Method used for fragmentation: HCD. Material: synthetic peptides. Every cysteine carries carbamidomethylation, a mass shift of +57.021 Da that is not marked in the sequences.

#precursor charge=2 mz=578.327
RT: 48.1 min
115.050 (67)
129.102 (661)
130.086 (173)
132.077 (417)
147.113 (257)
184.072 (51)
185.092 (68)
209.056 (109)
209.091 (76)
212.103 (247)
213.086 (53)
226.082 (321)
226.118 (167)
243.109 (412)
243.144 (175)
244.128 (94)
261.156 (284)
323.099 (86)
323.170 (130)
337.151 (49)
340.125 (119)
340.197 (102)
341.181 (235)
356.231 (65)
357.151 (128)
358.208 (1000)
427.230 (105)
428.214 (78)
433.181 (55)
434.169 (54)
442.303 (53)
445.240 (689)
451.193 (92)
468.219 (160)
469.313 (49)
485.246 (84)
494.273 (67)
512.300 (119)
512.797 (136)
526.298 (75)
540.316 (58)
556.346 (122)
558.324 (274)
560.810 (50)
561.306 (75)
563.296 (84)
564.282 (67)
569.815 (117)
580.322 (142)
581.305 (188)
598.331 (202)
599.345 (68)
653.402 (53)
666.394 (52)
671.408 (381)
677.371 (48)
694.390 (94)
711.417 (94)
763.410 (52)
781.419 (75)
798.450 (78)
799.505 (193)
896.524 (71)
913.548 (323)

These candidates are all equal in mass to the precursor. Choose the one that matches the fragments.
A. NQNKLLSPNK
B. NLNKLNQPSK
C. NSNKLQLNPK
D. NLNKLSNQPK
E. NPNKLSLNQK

Candidate A, NQNKLLSPNK. The counts of b and y ions that match are 14 for A, 1 for B, 4 for C, 1 for D and 2 for E.

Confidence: confident
Annotated peaks:
y3 358.21
y4 445.24
y1-H2O 129.10
b2 243.11
y6 671.41
y8 913.55
b2-NH3 226.08
y2 261.16
y5 558.32
y1 147.11
int PN 212.10
y3-NH3 341.18
b5 598.33
y7 799.51
b5-NH3 581.31
y2-H2O 243.14
y1-NH3 130.09
b4-NH3 468.22
b5-H2O 580.32
y9-NH3++ 512.80
b3 357.15
b3-NH3 340.13
y9-H2O++ 512.30
precursor-NH3++ 569.82
y4-H2O 427.23
y3-H2O 340.20
b6 711.42
b6-NH3 694.39
y2-NH3 244.13
b4 485.25
b7 798.45
y4-NH3 428.21
b7-NH3 781.42
y8-NH3 896.52
int SP 185.09
int NKL 356.23
y5-H2O 540.32
y6-H2O 653.40
int KLLS 442.30
int NKLL 469.31